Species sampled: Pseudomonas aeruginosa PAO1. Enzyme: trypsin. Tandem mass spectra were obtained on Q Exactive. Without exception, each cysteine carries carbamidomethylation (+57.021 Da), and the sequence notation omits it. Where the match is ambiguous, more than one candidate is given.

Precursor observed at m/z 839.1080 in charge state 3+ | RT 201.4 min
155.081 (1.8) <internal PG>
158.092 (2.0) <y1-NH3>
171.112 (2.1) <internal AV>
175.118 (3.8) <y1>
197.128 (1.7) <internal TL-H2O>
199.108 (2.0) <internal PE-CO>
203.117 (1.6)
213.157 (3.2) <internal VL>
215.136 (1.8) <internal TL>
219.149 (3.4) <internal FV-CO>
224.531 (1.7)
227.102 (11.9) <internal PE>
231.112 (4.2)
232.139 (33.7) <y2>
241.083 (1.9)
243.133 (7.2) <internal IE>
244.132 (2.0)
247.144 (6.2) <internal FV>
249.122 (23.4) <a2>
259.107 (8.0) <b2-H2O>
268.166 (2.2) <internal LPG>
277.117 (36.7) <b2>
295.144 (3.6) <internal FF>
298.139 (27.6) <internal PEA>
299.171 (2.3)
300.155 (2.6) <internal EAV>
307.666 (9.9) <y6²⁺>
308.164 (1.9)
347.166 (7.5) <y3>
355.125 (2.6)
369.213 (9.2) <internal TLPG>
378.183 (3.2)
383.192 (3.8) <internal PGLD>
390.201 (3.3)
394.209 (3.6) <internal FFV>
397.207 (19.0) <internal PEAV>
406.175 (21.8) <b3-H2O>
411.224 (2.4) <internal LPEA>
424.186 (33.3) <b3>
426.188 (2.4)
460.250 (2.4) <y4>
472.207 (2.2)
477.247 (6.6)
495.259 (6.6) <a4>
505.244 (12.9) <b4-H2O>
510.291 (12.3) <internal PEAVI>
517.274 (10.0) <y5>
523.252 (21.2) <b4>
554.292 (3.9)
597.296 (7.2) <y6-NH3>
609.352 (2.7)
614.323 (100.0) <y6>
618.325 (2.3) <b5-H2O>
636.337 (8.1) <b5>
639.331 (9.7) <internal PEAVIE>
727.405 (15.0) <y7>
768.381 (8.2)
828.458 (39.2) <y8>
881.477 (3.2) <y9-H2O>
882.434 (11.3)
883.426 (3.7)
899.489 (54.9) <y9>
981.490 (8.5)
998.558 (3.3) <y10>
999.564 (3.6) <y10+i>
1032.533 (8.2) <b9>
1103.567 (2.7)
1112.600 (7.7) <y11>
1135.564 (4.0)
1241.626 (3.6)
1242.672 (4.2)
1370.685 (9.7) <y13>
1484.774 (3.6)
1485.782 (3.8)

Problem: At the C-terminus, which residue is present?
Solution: Arginine (R)

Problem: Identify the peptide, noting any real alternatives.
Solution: EFFVLPEAVIEENVATLPGLDGR
Reliability: 99%

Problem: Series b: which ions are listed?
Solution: b2, b3, b4, b5 and b9.